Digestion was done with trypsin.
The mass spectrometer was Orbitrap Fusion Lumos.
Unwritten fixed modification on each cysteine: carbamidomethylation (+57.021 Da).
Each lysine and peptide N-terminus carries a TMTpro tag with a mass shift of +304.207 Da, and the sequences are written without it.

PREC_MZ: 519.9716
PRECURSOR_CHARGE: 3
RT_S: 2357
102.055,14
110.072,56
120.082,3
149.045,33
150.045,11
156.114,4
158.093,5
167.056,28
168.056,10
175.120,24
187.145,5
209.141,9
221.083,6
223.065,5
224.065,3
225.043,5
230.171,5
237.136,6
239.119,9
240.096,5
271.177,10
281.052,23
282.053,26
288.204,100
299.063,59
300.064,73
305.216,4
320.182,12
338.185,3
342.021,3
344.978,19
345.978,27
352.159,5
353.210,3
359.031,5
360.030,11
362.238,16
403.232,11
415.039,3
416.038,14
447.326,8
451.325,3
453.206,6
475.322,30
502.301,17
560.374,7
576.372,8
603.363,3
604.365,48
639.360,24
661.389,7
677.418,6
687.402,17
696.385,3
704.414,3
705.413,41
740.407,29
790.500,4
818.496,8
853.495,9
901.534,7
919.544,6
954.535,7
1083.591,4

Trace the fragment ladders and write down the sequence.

Neutral precursor mass: 1556.893 Da, from m/z 519.9716 at charge 3+.

y ions: C-terminus first, starting mass water plus a proton (19.018):
y1 175.120: +156.102 = R
y2 288.204: +113.084 = L/I
y3 403.232: +115.028 = D
y4 502.301: +99.069 = V
y5 639.360: +137.059 = H
y6 740.407: +101.047 = T
y7 853.495: +113.088 = L/I
y8 954.535: +101.040 = T
y9 1083.591: +129.056 = E
Gap from the last y ion to MH+: 474.31 = maybe A + V, or G + L/I, after taking off the terminal +304.21; order not shown

b series read N-terminus first; origin at a proton (1.007):
b1 362.238: +361.231 = G with the terminal +304.21
b2 475.322: +113.084 = L/I
b3 604.365: +129.043 = E
b4 705.413: +101.048 = T
b5 818.496: +113.083 = L/I
b6 919.544: +101.048 = T

The matched peptide is GLETLTHVDLR, calculated mass 1556.885 Da. The steps do not tell L from I, so the letters chosen there are not shown by the ladders.

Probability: 0.99
Peak annotations: 175.120 (y1); 288.204 (y2); 403.232 (y3); 502.301 (y4); 639.360 (y5); 320.182 (y5^2+); 740.407 (y6); 853.495 (y7); 954.535 (y8); 1083.591 (y9); 362.238 (b1); 475.322 (b2); 604.365 (b3); 705.413 (b4); 818.496 (b5); 919.544 (b6); 158.093 (y1-NH3); 271.177 (y2-NH3); 687.402 (b4-H2O); 901.534 (b6-H2O); 447.326 (a2); 576.372 (a3); 677.418 (a4); 790.500 (a5); 209.141 (HV-CO internal); 237.136 (HV internal); 338.185 (THV internal); 102.055 (imm. E); 110.072 (imm. H); 305.216 (cleaved tag)